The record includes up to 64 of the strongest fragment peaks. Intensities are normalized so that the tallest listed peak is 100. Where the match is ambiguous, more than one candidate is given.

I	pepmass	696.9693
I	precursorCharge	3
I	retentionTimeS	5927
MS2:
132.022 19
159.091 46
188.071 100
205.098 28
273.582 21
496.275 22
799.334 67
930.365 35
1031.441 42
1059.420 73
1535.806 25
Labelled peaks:
y1 +W	205.10
b8	799.33
b9 +M	930.37
b10 +E	1059.42
internal PEGVI	496.28
Imm-W	159.09
Top candidate: SRDNGPDGMEPEGVIESNW (prob. 60%)
Observed mass: 2087.886 Da

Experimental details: Sample: Homo sapiens. Recorded for this sample: material: L-PRF conditioned medium; extract: conditioned medium, 3 kDa ultrafiltration. Cleavage enzyme: trypsin. MS2 spectra: HCD, acquired on LTQ Orbitrap Elite.